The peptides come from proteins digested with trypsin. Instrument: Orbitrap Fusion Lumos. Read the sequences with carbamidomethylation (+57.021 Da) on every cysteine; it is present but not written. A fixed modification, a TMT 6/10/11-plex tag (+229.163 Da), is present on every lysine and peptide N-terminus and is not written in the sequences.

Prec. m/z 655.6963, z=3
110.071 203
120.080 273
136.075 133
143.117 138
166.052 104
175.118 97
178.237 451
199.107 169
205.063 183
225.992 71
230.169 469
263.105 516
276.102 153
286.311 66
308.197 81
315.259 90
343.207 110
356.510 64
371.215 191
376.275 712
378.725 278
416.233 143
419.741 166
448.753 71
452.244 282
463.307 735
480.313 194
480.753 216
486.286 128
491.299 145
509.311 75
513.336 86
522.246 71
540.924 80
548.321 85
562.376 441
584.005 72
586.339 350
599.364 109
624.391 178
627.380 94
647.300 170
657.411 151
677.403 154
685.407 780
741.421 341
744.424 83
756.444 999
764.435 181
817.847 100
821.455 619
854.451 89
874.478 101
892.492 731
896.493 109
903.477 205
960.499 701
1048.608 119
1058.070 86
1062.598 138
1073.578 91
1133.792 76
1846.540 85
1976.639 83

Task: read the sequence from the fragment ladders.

Precursor at m/z 655.6963 and 3+, hence neutral mass 1964.067 Da.

Beginning at water plus a proton (19.018), read the y ions from the C-terminus:
y1 376.275: +357.257 = K(+229.16)
y2 463.307: +87.032 = S
y3 562.376: +99.069 = V
y4 677.403: +115.027 = D
y5 764.435: +87.032 = S
y6 821.455: +57.020 = G
y7 892.492: +71.037 = A
y9 1062.598: +170.106 = a gap that may be A + V, or G + L/I (this step gives no order)
Going from the last y ion to the whole peptide (MH+): 902.48 = a stretch that the mass alone does not identify

Start at 1.007 (a proton) and follow the b series from the N-terminus:
b? 416.233: +415.226 = a gap that may be W, or A + D, or E + G, after taking off the terminal +229.16 (this step gives no order)
b? 586.339: +170.106 = a gap that may be A + V, or G + L/I (this step gives no order)
b? 685.407: +99.068 = V
b? 756.444: +71.037 = A
b? 903.477: +147.033 = M(+15.99)
b? 960.499: +57.022 = G
b? 1073.578: +113.079 = L/I

Together the steps give {415.226}{170.106}VAM(+15.99)GLAGSDVSK, with each open stretch written as its mass. Each L may be isoleucine.

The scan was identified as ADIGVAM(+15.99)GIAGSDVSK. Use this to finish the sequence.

(+229.16)-AD accounts for the 415.226 gap (calc. 415.227).
IG accounts for the 170.106 gap (calc. 170.106).
Whole peptide: calculated 1964.065 Da, measured 1964.067.

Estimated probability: 99%
Peaks accounted for: 756.44 b6, 685.41 b5, 463.31 y2, 892.49 y7, 376.28 y1, 960.50 b8, 821.46 y6, 230.17 tag ion, 562.38 y3, 586.34 b4, 903.48 b7, 205.06 int M(+15.99)G, 764.44 y5, 677.40 y4, 276.10 int AM(+15.99)G, 657.41 a5, 416.23 b2, 1062.60 y9, 874.48 y7-H2O, 1073.58 b9